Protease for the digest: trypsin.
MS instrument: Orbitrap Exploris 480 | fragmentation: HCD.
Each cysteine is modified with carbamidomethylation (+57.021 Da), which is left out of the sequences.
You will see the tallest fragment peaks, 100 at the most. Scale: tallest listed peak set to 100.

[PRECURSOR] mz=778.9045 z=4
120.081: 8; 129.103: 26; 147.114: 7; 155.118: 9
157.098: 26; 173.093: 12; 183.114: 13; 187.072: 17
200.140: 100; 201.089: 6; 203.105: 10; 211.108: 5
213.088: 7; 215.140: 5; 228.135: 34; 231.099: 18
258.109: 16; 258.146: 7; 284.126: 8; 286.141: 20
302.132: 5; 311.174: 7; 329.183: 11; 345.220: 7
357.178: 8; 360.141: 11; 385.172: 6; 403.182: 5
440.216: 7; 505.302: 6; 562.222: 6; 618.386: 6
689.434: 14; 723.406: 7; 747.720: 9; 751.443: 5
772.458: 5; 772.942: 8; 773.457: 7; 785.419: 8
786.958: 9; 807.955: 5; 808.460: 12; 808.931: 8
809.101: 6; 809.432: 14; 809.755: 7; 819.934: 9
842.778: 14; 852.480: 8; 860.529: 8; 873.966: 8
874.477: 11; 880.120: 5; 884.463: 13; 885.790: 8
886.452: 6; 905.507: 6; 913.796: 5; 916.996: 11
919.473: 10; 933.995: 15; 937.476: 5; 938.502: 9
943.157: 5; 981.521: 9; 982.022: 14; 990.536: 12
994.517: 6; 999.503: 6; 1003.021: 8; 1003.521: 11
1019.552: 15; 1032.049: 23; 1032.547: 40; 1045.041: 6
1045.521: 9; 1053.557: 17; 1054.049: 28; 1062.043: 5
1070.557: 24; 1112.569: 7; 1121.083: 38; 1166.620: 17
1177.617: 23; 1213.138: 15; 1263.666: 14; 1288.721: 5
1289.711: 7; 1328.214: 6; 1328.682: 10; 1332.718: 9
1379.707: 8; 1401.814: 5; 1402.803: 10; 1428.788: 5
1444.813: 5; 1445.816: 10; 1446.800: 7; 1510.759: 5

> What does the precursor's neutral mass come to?
It comes to 3111.589 Da, via (m/z − 1.00728) × 4.

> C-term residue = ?
K, that is, lysine.

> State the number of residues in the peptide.
It has 28 residues.

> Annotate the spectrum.
147.11: y(1) | 689.43: y(6) | 345.22: y(6)++ | 905.51: y(8) | 1019.55: y(9) | 1166.62: y(10) | 819.93: y(14)++ | 884.46: y(15)++ | 934.00: y(16)++ | 990.54: y(17)++ | 1070.56: y(18)++ | 1121.08: y(19)++ | 747.72: y(19)+++ | 1177.62: y(20)++ | 785.42: y(20)+++ | 1213.14: y(21)++ | 809.10: y(21)+++ | 1263.67: y(22)++ | 842.78: y(22)+++ | 885.79: y(23)+++ | 919.47: y(24)+++ | 943.16: y(25)+++ | 157.10: b(2) | 286.14: b(3) | 357.18: b(4) | 981.52: y(17)-H2O++ | 982.02: y(17)-NH3++ | 1062.04: y(18)-NH3++ | 1112.57: y(19)-NH3++ | 440.22: b(5)-H2O | 129.10: a(2) | 258.15: a(3) | 329.18: a(4) | 258.11: int. GEA | 403.18: int. ATET | 120.08: immonium F | 809.43: y(21)+++ iso1

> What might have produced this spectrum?
VGEATETALTCLVEKMNVFNTDVRSLSK
Reliability: firm

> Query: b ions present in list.
b2, b3 and b4.

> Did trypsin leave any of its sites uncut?
After K15 and R24; 2 in total.

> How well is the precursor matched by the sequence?
m/z (calc) = 778.8968; error = +9.9 ppm.

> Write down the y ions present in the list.
y1, y6, y8, y9, y10, y14, y15, y16, y17, y18, y19, y20, y21, y22, y23, y24 and y25.